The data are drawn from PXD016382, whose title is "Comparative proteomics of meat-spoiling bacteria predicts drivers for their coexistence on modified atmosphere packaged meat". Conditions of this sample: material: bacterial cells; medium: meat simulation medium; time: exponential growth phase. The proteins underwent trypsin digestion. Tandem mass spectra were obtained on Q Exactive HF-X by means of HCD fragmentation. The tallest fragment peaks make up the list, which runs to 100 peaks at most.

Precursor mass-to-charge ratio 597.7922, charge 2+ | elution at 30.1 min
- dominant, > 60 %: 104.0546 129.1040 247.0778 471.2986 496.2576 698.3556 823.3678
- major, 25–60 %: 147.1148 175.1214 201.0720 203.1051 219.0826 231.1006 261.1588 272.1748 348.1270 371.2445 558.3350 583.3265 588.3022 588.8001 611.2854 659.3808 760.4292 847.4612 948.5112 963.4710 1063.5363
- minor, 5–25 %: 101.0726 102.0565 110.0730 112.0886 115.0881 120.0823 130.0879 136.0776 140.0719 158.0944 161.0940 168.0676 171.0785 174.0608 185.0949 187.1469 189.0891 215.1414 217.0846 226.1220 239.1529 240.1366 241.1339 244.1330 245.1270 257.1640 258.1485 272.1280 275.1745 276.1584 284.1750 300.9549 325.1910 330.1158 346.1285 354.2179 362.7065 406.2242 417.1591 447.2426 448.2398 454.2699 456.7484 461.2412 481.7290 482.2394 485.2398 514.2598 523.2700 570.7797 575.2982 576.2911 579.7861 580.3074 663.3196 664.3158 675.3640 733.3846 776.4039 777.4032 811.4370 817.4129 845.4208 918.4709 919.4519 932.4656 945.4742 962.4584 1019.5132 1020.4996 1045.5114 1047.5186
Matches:
#1 MDTSTTSPINK (confident, 99%)
Calculated monoisotopic mass: 1193.5598 Da
Intensity explained: 38%
Backbone bonds with an ion: 9 of 10
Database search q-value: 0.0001
Protein: Winged helix-turn-helix transcriptional regulator (KIJ07_04680, A0ABS7V3Q8)
Neutral mass: 1193.570 Da
Assigned peaks:
- 147.1148: y1 +K
- 261.1588: y2 +N
- 471.2986: y4 +PI
- 558.3350: y5 +S
- 659.3808: y6 +T
- 760.4292: y7 +T
- 847.4612: y8 +S
- 948.5112: y9 +T
- 1063.5363: y10 +D
- 247.0778: b2 +MD
- 348.1270: b3 +T
- 129.1040: y1-H2O
- 130.0879: y1-NH3
- 244.1330: y2-NH3
- 454.2699: y4-NH3
- 523.2700: y10-H2O^2
- 330.1158: b3-H2O
- 219.0826: a2
- 325.1910: internal PIN
- 104.0546: immonium M
Probably co-isolated: LTRPDDFSSR (2+), giving y1 175.1214, b2 215.1414, b3 371.2445, y4 496.2576, b5 583.3265, y5 611.2854, b6 698.3556, y7 823.3678, b7 845.4208